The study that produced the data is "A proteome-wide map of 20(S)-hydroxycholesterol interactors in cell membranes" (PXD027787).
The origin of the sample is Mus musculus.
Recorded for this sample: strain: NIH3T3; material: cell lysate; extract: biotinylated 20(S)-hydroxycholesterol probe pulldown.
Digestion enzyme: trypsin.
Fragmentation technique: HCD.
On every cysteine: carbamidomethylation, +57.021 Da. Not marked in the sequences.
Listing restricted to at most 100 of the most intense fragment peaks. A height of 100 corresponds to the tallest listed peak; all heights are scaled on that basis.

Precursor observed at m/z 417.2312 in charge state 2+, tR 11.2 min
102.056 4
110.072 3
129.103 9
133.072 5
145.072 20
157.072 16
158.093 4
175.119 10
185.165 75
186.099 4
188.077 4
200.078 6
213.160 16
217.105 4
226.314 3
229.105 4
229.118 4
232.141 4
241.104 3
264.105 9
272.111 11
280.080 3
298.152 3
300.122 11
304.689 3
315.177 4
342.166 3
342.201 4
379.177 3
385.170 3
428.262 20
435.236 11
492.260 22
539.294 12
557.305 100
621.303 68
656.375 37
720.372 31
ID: IVELM(ox)GR (99%)
Mods: oxidation on M5
Formula: C35H64N10O11S
Intensity explained: 73%
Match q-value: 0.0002
Organism: Mus musculus
Neutral mass: 832.448 Da
Order not fixed by the main ion series: none
Peak labels: 102.056 is imm E | 158.093 is y1-NH3 | 175.119 is y1 | 185.165 is a2 | 213.160 is b2 | 229.118 is int VE | 232.141 is y2 | 315.177 is y3-CH4SO | 342.201 is b3 | 379.177 is y3 | 428.262 is y4-CH4SO | 492.260 is y4 | 557.305 is y5-CH4SO | 621.303 is y5 | 656.375 is y6-CH4SO | 720.372 is y6